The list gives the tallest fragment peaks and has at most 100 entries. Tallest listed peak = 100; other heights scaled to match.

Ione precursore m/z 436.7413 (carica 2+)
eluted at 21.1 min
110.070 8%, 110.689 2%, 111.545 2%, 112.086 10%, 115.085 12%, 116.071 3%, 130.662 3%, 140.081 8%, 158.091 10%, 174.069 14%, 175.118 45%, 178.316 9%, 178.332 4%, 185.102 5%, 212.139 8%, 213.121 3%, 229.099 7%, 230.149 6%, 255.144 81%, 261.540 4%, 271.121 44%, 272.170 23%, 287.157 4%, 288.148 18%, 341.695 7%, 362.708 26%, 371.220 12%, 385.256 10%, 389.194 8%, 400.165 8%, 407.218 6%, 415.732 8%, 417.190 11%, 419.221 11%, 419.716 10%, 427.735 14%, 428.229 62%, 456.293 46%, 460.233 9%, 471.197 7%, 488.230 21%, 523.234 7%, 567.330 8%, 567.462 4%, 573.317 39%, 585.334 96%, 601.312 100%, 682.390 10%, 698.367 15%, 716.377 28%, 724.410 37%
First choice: MREALPR - firm, 99%
Mods: none
Formula: C36H65N13O10S
Theoretical neutral mass: 871.4698 Da
Intensity explained: 80%
Bonds covered: 6 of 6
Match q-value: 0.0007
Precursor neutral mass: 871.468 Da
Peaks accounted for: 175.118 (y1); 272.170 (y2); 385.256 (y3); 456.293 (y4); 585.334 (y5); 371.220 (y6 2+); 288.148 (b2); 417.190 (b3); 488.230 (b4); 601.312 (b5); 698.367 (b6); 158.091 (y1-NH3); 255.144 (y2-NH3); 567.330 (y5-H2O); 724.410 (y6-NH3); 362.708 (y6-NH3 2+); 271.121 (b2-NH3); 400.165 (b3-NH3); 471.197 (b4-NH3); 389.194 (a3); 460.233 (a4); 573.317 (a5); 427.735 (parent-H2O 2+); 428.229 (parent-NH3 2+); 112.086 (imm. R-NH3)

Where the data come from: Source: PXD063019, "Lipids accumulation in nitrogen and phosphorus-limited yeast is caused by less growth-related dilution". Organisms in this study: Yarrowia lipolytica and Rhodotorula toruloides. Sample conditions: strain: IFO0880; material: cells; method: label-free data-dependent acquisition, Orbitrap Fusion Lumos. Protease: trypsin. Fragmentation technique: HCD.